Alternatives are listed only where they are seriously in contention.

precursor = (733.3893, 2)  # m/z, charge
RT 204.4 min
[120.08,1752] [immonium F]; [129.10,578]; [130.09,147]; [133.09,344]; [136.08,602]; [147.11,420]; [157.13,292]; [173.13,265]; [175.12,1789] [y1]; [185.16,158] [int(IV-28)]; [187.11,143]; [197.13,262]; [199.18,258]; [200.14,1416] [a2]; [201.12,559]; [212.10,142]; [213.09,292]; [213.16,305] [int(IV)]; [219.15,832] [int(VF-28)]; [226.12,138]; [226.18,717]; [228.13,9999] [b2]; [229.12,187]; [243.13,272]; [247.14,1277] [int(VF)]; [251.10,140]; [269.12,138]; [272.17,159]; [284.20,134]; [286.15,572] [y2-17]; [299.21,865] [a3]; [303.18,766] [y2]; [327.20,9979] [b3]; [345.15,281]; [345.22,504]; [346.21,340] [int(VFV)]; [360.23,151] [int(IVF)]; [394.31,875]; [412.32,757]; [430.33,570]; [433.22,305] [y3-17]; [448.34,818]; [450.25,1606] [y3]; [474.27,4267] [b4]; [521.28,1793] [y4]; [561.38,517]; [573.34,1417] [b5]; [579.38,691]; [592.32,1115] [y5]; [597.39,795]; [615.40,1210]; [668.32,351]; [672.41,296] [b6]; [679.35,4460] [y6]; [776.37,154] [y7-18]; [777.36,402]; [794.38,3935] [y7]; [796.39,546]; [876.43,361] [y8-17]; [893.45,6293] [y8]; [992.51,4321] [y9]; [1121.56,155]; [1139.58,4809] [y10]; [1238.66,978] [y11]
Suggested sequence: (carb)-AIVFVVDSAAFQR
Probability correct: 0.99
Other possibilities: none
PTMs: carbamylation on the N-terminus
Chemical formula: C67H104N18O19
Precursor mass error: -5.8 ppm
Share of listed intensity explained: 82%
Backbone bonds with an ion: 11 of 12
Order not shown by the fragments: A1-I2

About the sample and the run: The sample was sourced from Homo sapiens. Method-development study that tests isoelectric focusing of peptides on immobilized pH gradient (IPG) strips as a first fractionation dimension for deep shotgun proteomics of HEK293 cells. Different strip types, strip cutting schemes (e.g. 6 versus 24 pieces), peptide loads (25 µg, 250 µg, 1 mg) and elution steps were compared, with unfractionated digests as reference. Sample conditions: run type: fraction series; strain: HEK293; material: cells; dose: 250 µg peptide; fraction: 01. Proteins were cut into peptides with trypsin. MS/MS fragmentation: HCD.